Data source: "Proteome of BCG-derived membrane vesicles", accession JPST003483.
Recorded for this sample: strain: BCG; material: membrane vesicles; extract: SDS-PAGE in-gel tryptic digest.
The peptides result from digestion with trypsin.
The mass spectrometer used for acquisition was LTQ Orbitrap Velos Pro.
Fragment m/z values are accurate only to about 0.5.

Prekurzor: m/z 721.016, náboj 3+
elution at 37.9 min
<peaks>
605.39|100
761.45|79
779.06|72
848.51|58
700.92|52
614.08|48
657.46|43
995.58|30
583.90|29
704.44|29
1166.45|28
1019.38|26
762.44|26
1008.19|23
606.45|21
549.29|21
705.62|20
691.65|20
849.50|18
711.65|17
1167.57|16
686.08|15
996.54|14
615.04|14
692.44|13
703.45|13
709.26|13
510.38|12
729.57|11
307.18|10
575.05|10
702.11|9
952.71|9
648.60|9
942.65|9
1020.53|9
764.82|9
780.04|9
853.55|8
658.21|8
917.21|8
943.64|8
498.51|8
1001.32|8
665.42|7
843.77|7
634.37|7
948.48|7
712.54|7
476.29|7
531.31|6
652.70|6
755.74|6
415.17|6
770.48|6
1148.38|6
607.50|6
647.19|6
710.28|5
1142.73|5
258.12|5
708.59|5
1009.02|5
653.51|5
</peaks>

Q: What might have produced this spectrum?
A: DAAAM[Oxidation]GTGQEAFFSGVPTFIK - 0.99

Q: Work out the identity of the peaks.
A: 605.39 -> y5 | 761.45 -> y7 | 779.06 -> b16 2+ | 848.51 -> y8 | 700.92 -> b14 2+ | 657.46 -> b13 2+ | 995.58 -> y9 | 583.90 -> b12 2+ | 704.44 -> y6 | 1166.45 -> b12 | 1019.38 -> b11 | 762.44 -> y7 M+1 | 1008.19 -> b20 2+ | 606.45 -> y5 M+1 | 849.50 -> y8 M+1 | 1167.57 -> b12 M+1 | 996.54 -> y9 M+1 | 510.38 -> b11 2+ | 729.57 -> b15 2+ | 952.71 -> y18 2+ | 942.65 -> b19-H2O 2+ | 1020.53 -> b11 M+1 | 764.82 -> y14 2+ | 917.21 -> y17 2+ | 498.51 -> y9 2+ | 1001.32 -> b11-H2O | 634.37 -> b7 | 948.48 -> b10 | 476.29 -> b5 | 1142.73 -> y10 | 258.12 -> b3

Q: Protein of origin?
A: Putative amidase AmiC (amiC, P9WQ95), residues 62 to 82.